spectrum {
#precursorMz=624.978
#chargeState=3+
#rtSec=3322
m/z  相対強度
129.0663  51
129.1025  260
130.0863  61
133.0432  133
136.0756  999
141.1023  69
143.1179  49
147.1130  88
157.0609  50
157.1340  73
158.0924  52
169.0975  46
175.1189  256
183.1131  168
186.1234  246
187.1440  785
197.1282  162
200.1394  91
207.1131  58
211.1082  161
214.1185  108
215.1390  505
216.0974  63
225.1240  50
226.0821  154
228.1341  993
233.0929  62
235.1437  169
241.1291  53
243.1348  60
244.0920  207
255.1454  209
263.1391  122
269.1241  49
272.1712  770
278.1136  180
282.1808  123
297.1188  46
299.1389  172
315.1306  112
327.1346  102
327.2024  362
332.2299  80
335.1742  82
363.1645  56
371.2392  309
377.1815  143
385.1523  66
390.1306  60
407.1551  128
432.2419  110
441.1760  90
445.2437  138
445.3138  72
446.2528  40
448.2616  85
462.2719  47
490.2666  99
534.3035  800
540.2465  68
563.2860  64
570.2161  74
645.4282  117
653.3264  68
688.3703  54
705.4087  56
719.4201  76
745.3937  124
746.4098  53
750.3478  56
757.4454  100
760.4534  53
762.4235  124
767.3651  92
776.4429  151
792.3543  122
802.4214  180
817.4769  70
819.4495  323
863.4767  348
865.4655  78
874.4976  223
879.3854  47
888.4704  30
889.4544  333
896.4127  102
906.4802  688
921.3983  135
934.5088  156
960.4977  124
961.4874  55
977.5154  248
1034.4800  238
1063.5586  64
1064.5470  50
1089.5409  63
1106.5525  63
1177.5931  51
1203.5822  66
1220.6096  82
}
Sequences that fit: {"INVYYNEASGGK(carb)YVPR": "probable, 90%"}
Intensity explained: 64%
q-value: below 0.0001
Protein: Tubulin beta chain (DPMN_108108, A0A9D4K800)
Location: 28-43
Taxon: Dreissena polymorpha
Residues whose order the peaks leave open: I1-N2
Peak assignments: 136.0756: Y immonium, 158.0924: y1-NH3, 175.1189: y1, 186.1234: y3++, 197.1282: int(VP), 200.1394: a2, 211.1082: b2-NH3, 214.1185: int(NV), 216.0974: int(ASG), 226.0821: int(NE-H2O), 228.1341: b2, 235.1437: int(VY-CO), 244.0920: int(NE), 255.1454: y2-NH3, 263.1391: int(VY), 272.1712: y2, 278.1136: int(YN), 297.1188: int(NEA-H2O), 299.1389: int(YY-CO), 315.1306: int(NEA), 327.1346: int(YY), 327.2024: b3, 371.2392: y3, 377.1815: int(NVY), 407.1551: int(YNE), 441.1760: int(YYN), 462.2719: a4, 490.2666: b4, 534.3035: y4, 540.2465: int(NVYY), 570.2161: int(YYNE), 653.3264: b5, 688.3703: y5-NH3, 705.4087: y5, 745.3937: y6-NH3, 750.3478: b6-NH3, 762.4235: y6, 767.3651: b6, 802.4214: y7-NH3, 819.4495: y7, 879.3854: b7-NH3, 888.4704: y8-H2O, 889.4544: y8-NH3, 896.4127: b7, 906.4802: y8, 960.4977: y9-NH3, 977.5154: y9, 1089.5409: y10-NH3, 1106.5525: y10, 1203.5822: y11-NH3, 1220.6096: y11

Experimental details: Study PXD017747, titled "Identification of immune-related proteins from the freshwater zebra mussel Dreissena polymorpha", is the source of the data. Material from Dreissena polymorpha was analysed. The peptides come from proteins digested with trypsin. Acquisition was done on Q Exactive HF.